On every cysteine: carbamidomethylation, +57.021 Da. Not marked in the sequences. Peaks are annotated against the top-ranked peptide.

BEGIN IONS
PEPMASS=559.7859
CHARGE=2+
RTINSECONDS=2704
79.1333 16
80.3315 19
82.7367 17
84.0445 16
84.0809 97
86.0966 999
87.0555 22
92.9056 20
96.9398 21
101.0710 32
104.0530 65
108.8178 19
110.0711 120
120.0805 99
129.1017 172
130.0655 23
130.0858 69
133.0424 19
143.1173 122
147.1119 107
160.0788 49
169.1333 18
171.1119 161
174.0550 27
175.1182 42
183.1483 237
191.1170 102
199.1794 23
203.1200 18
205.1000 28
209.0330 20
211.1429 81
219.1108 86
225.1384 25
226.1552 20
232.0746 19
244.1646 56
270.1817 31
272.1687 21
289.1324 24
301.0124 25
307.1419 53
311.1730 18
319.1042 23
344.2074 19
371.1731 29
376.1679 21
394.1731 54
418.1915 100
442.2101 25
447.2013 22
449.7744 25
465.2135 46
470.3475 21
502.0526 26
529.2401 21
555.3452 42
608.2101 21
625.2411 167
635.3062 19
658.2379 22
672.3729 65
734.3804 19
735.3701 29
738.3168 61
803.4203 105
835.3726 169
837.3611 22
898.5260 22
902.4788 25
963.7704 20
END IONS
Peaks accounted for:
mz,ion
147.1119,y1
307.1419,y2
394.1731,y3
465.2135,y4
625.2411,y5
738.3168,y6
835.3726,y7
418.1915,y7^2
171.1119,b2
129.1017,y1-H2O
130.0858,y1-NH3
289.1324,y2-H2O
447.2013,y4-H2O
608.2101,y5-NH3
143.1173,a2
183.1483,internal-IP-CO
211.1429,internal-IP
232.0746,internal-CA
319.1042,internal-CAS
371.1731,internal-PIC
442.2101,internal-PICA
529.2401,internal-PICAS
84.0809,immonium K-NH3
86.0966,immonium L/I
133.0424,immonium C(cam)
Rank 1: GLIPICASCK
Posterior probability: 99%
Mods: only the fixed ones; Elemental formula: C47H83N13O14S2; Matched intensity: 64%; Source protein: Response regulator (NITMOv2_1124, A0A0K2G9E1); Residues: 160-169; Organism: Nitrospira moscoviensis; Residues whose order the peaks leave open: G1-L2

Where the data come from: Sample from Nitrospira moscoviensis. Sample conditions: run type: fraction series; strain: M-1; genome: NZ_CP011801.1; material: cells; medium: NOB mineral salts medium with nitrite; setting: membrane bioreactor, steady state; extract: soluble protein fraction, high pH reversed-phase fractionated; fraction: high pH fraction 6. Protease for the digest: trypsin. The mass spectrometer was Q Exactive.